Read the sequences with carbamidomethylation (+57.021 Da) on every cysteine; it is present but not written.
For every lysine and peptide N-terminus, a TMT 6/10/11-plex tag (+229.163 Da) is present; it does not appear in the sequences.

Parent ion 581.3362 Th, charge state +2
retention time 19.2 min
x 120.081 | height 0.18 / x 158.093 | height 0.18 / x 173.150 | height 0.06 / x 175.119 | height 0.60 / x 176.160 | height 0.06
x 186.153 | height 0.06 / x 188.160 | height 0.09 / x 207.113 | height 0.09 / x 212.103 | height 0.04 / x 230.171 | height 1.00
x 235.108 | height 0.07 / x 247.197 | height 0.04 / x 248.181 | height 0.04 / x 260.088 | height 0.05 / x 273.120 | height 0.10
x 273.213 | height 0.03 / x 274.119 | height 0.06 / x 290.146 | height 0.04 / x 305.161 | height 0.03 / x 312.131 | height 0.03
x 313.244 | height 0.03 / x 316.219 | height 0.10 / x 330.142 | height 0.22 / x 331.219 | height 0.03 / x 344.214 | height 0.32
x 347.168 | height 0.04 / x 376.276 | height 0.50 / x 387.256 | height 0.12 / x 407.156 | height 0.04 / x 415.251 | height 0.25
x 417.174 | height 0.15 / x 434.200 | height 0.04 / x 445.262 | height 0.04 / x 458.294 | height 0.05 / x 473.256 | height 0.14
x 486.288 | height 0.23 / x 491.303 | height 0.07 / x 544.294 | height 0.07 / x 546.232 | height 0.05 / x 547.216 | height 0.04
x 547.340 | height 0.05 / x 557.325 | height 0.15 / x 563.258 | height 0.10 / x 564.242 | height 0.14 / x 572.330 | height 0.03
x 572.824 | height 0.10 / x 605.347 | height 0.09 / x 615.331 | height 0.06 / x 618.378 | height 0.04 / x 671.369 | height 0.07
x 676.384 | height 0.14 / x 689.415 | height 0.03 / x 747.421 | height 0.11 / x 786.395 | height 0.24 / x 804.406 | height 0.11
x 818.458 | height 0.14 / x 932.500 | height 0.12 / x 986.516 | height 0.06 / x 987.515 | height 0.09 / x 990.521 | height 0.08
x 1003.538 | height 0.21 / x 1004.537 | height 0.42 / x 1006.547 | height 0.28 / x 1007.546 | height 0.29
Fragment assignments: 230.171: intact tag | 316.219: a(1) | 344.214: b(1) | 376.276: y(1) | 387.256: a(2) | 415.251: b(2) | 458.294: a(3) | 486.288: b(3) | 491.303: y(2) | 557.325: b(4) | 572.330: precursor-H2O^2 | 572.824: precursor-NH3^2 | 605.347: y(3) | 671.369: b(5) | 676.384: y(4) | 747.421: y(5) | 786.395: b(6) | 818.458: y(6)
Proposed peptide: NAAANDK (confident, 99%)
Modifications: only the fixed ones
Calculated mass: 1160.6555 Da
Precursor error: +2.0 ppm
Bonds covered: 6 of 6
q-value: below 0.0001
Species: Mus musculus
Precursor neutral mass: 1160.658 Da

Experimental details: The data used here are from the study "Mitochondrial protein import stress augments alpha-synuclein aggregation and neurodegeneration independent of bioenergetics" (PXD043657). The sample material stems from Mus musculus. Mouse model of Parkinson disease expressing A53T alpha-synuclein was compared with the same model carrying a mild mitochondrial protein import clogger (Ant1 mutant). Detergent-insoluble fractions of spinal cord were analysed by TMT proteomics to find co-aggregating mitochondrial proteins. Conditions of this sample: material: spinal cord, Triton X-100 insoluble fraction; extract: 0.5% Triton X-100 insoluble fraction. Digestion: trypsin. The instrument in this experiment was Orbitrap Fusion Lumos.